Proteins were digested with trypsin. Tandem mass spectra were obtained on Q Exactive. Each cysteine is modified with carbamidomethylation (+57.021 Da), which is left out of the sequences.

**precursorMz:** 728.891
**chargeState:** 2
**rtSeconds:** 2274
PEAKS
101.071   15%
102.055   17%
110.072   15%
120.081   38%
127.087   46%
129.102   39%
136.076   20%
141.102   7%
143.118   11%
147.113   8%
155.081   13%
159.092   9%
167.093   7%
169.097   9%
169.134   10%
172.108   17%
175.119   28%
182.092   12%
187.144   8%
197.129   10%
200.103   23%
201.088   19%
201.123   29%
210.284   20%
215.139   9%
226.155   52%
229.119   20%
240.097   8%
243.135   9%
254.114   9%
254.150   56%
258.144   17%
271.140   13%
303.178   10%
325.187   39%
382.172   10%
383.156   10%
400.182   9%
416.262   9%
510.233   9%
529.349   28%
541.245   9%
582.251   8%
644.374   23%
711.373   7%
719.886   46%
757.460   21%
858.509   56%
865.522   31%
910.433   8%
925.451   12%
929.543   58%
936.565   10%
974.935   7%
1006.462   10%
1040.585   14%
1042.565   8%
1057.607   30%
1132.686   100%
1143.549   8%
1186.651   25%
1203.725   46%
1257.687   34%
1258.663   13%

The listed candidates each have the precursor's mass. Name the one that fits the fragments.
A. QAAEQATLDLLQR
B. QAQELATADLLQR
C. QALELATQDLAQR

QAAEQATLDLLQR, choice A. The b and y ion matches total 14 for A, 7 for B and 4 for C.

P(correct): 99%
Fragment ions: a1 (101.071) | E immonium (102.055) | a2 (172.108) | y1 (175.119) | b2-H2O (182.092) | b2 (200.103) | b3-NH3 (254.114) | b3 (271.140) | y2 (303.178) | b4-H2O (382.172) | b4-NH3 (383.156) | b4 (400.182) | y3 (416.262) | b5-H2O (510.233) | y4 (529.349) | b6-NH3 (582.251) | y5 (644.374) | precursor-H2O 2+ (719.886) | y6 (757.460) | y7 (858.509) | b9-H2O (910.433) | y8 (929.543) | y9-NH3 (1040.585) | y9 (1057.607) | y10 (1186.651) | y11 (1257.687)